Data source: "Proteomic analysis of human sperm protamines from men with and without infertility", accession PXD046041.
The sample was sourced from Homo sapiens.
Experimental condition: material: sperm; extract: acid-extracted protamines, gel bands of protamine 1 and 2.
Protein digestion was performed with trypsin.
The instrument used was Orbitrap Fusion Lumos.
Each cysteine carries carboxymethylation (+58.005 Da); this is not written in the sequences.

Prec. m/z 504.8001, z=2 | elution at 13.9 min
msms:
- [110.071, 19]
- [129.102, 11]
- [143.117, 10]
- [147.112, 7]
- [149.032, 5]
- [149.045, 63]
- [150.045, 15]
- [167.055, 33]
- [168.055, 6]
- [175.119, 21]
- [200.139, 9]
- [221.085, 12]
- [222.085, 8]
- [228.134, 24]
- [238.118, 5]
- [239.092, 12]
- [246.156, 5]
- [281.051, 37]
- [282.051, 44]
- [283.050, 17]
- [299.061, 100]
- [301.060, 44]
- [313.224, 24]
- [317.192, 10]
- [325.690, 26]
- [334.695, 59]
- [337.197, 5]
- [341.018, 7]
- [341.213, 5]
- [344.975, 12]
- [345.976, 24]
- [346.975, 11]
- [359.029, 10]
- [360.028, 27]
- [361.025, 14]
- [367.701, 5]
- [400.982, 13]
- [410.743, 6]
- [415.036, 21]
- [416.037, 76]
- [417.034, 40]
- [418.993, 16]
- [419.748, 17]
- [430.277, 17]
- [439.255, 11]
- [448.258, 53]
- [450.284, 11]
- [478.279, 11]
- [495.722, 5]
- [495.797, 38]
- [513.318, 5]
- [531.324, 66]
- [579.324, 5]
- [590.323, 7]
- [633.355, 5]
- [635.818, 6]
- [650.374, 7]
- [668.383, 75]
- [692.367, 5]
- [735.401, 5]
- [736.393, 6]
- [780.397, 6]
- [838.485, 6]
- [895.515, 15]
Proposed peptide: LGGIHTIAAR (high, 99%)
Modifications: none; Monoisotopic mass: 1007.5876 Da; Precursor mass error: -1.9 ppm; Bonds covered: 9 of 9; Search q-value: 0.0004; Taxon: Homo sapiens; Order not fixed by the main ion series: none
Fragment assignments:
y1: 175.119
y2: 246.156
y3: 317.192
y4: 430.277
y5: 531.324
y6: 668.383
y6^2: 334.695
y8: 838.485
y8^2: 419.748
y9: 895.515
y9^2: 448.258
b3: 228.134
b5: 478.279
b6: 579.324
y5-18: 513.318
y6-18: 650.374
y6-18^2: 325.690
y8-18^2: 410.743
y9-18^2: 439.255
a2: 143.117
a3: 200.139
a5: 450.284
p-18^2: 495.797
Imm-H: 110.071